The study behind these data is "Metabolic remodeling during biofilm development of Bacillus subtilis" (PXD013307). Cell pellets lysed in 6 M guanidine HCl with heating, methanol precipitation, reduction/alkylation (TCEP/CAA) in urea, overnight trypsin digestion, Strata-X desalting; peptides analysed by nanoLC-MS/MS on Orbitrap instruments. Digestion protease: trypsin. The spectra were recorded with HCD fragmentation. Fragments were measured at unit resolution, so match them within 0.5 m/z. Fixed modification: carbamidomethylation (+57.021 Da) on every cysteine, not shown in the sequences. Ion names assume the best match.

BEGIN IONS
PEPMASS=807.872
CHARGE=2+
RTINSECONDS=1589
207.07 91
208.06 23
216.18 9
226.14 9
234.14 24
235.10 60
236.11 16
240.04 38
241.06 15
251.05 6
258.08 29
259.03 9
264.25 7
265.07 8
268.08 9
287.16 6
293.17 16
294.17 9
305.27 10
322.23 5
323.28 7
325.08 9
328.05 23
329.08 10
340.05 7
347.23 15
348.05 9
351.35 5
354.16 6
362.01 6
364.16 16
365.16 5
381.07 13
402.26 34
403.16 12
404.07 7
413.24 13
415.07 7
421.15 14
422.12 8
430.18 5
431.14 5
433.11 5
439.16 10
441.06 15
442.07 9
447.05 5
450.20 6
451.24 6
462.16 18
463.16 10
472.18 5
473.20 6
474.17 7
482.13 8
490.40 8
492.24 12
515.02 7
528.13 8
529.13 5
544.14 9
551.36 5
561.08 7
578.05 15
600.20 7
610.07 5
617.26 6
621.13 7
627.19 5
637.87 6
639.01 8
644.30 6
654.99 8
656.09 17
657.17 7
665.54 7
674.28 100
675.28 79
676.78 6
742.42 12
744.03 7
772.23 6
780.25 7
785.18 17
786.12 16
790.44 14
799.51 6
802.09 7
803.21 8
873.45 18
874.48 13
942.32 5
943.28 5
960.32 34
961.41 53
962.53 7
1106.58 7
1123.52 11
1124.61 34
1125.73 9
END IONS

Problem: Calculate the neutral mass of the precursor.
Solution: By the relation M = (m/z − 1.00728) × 2, M is 1613.729 Da.

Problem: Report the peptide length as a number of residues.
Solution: Length: 14 residues.

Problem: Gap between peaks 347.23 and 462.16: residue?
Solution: Taking the difference yields 114.93, in agreement with aspartate (D), residue mass 115.03.

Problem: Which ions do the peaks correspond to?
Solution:
207.07 → a2
234.14 → y2
235.10 → b2
347.23 → y3
364.16 → b3
365.16 → b3 13C
462.16 → y4
474.17 → b4-H2O
492.24 → b4
627.19 → a5
674.28 → y6
742.42 → b6
873.45 → y8
874.48 → y8 13C
960.32 → y9
1106.58 → y10-NH3
1123.52 → y10

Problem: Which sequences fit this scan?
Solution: AYEQYSAQPDDLSK
Certainty: very strong, 99%
Could also be: n/a